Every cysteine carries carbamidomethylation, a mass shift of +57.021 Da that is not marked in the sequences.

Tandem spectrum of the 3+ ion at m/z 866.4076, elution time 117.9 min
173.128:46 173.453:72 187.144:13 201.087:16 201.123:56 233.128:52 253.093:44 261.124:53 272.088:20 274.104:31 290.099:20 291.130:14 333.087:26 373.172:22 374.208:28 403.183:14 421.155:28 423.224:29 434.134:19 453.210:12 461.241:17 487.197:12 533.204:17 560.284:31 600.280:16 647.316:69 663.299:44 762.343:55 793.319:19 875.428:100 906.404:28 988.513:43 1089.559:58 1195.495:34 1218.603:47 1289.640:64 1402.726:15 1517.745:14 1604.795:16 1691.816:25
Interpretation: VTGDCPYLSSDIAETILN[+0.9840]SHFEK
Conf.: firm, 99%
Runners-up: none found
PTMs: deamidation on N18; Precursor error: +0.3 ppm; Explained intensity: 88%; Bonds covered: 17 of 22; Protein: Cytidylyltransferase (spsF, D5RFG0); Residues: 434-456; Organism: Fusobacterium nucleatum; Order not fixed by the main ion series: V1-T2, G3-D4, P6-Y7, F21-K23
Peak annotations: 173.128 (a(2)), 201.087 (internal AE), 201.123 (b(2)), 233.128 (internal PY-CO), 261.124 (internal PY), 272.088 (internal SSD-H2O), 274.104 (internal TGD), 290.099 (internal SSD), 333.087 (internal GDC), 373.172 (b(4)), 374.208 (internal PYL), 403.183 (internal LSSD), 421.155 (internal CPY), 423.224 (y(3)), 434.134 (internal TGDC), 453.210 (internal LN[+0.9840]SH), 461.241 (internal PYLS), 487.197 (internal N[+0.9840]SHF), 533.204 (b(5)), 560.284 (y(4)), 647.316 (y(5)), 663.299 (internal PYLSSD), 762.343 (y(6)), 793.319 (b(7)), 875.428 (y(7)), 906.404 (b(8)), 988.513 (y(8)), 1089.559 (y(9)), 1195.495 (b(11)), 1218.603 (y(10)), 1289.640 (y(11)), 1402.726 (y(12)), 1517.745 (y(13)), 1604.795 (y(14)), 1691.816 (y(15))

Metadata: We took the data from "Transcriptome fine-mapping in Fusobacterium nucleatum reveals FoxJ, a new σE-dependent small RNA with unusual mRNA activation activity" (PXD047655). The biological source of the sample is Fusobacterium nucleatum subsp. nucleatum ATCC 23726. The digestion used trypsin. Fragmentation by HCD; spectra measured on Orbitrap Fusion.